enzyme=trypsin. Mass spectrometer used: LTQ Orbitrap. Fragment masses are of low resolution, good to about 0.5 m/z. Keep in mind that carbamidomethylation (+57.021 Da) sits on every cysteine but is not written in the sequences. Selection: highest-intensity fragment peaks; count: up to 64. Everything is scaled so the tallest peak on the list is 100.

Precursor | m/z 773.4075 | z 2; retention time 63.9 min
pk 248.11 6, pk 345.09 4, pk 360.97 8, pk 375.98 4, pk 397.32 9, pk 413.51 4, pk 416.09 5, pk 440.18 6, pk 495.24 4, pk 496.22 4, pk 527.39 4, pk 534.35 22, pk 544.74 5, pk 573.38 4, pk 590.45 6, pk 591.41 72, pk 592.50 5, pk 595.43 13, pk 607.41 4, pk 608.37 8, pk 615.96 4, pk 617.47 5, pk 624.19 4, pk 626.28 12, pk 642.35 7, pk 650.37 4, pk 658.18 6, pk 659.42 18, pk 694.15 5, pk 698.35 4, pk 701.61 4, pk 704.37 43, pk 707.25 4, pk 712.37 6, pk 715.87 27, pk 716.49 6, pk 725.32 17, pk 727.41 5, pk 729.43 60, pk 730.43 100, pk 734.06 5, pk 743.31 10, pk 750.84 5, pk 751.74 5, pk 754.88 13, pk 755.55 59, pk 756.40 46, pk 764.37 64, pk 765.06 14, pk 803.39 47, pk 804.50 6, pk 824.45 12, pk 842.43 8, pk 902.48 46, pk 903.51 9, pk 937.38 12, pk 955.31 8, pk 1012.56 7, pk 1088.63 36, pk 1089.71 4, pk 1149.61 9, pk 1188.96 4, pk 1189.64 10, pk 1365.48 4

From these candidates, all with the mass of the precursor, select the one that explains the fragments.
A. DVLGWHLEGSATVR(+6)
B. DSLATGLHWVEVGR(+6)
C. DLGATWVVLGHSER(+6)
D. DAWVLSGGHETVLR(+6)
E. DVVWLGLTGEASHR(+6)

The peptide is DLGATWVVLGHSER(+6) (C).

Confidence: secure, 99%
Marked peaks: 591.41: y5; 764.37: precursor-H2O++; 803.39: y7; 902.48: y8; 704.37: y6; 1088.63: y9; 715.87: y13++; 534.35: y4; 659.42: y12++; 725.32: b7-H2O; 595.43: y10++; 824.45: b8-H2O; 626.28: b6-H2O; 937.38: b9-H2O; 743.31: b7; 1189.64: y10; 1149.61: b11; 903.51: y8 13C; 397.32: y3; 955.31: b9; 842.43: b8; 1012.56: b10; 440.18: b5-H2O; 804.50: y7 13C; 544.74: y9++; 592.50: y5 13C; 1089.71: y9 13C; 573.38: y5-H2O